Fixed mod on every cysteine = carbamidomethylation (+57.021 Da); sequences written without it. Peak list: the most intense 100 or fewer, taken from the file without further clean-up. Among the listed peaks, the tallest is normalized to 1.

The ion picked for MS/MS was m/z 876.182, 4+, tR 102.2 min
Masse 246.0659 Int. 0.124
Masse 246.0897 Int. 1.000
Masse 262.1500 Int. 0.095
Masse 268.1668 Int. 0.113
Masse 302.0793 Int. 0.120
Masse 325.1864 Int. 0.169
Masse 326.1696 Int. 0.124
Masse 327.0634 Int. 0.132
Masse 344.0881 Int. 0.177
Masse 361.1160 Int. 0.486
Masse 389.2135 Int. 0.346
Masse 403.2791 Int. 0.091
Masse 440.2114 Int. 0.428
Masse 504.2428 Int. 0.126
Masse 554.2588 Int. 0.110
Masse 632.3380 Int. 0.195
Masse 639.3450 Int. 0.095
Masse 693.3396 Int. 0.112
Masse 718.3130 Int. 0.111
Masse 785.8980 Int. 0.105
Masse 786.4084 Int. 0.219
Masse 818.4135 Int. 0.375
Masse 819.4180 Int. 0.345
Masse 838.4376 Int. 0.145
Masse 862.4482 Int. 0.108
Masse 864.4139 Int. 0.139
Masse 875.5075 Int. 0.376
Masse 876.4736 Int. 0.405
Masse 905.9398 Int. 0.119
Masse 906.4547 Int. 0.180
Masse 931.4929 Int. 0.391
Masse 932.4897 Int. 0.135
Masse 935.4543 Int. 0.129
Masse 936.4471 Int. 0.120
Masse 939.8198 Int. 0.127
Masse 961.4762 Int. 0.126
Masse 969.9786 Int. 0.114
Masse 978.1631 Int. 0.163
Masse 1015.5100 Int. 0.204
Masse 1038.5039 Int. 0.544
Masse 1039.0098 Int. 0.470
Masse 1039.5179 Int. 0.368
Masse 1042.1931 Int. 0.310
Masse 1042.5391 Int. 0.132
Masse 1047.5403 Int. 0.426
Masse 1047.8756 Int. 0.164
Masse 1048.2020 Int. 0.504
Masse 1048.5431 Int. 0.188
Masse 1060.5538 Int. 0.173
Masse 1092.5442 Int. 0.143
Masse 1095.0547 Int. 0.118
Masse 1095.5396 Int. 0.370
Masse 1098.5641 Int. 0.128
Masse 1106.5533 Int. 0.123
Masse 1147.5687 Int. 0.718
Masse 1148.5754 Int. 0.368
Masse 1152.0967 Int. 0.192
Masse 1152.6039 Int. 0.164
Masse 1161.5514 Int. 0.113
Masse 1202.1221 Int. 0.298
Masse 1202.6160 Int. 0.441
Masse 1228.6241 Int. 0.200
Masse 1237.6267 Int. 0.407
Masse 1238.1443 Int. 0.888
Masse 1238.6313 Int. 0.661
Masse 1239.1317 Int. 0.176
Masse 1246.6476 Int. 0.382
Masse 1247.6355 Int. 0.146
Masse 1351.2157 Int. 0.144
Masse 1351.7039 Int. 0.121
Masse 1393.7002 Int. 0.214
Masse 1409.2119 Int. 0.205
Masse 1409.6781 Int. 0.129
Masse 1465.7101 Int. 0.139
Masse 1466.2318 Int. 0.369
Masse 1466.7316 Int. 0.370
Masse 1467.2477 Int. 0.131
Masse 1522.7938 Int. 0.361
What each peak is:
246.09	b(2)
325.19	int. PLN
326.17	int. DPL
344.09	b(3)-NH3
361.12	b(3)
389.21	y(3)
440.21	int. DPLN
504.24	y(4)
554.26	int. PLNDN
632.34	y(5)
818.41	y(6)
819.42	y(6) isotope
862.45	y(14)++
905.94	y(15)++
931.49	y(7)
932.49	y(7) isotope
961.48	y(16)-NH3++
969.98	y(16)++
1038.50	y(17)++
1039.01	y(17)++ isotope
1039.52	y(17)++ 2nd isotope
1047.54	y(27)+++
1047.88	y(27)+++ isotope
1048.20	y(27)+++ 2nd isotope
1048.54	y(27)+++ 3rd isotope
1060.55	y(8)
1095.05	y(18)++
1147.57	y(9)
1148.58	y(9) isotope
1202.12	y(20)++
1202.62	y(20)++ isotope
1228.62	y(10)-H2O
1237.63	y(21)++
1246.65	y(10)
1351.22	y(23)++
1393.70	y(11)
1465.71	y(25)++
Rank 1: NMDPLNDNIATLLHQSSDKFVSELWKDVDR with an M+1 precursor 75% or NMDPLNDN[Deamidated]IATLLHQSSDKFVSELWKDVDR 5% or NMDPLN[Deamidated]DNIATLLHQSSDKFVSELWKDVDR 5%
Neutral mass: 3500.699 Da (M+1 peak)

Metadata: The biological source of the sample is Homo sapiens. Sample conditions: clinical group: rheumatoid arthritis; material: CD4+ T cells; method: LC-MS/MS Q Exactive. The protease here was trypsin. Method used for fragmentation: HCD.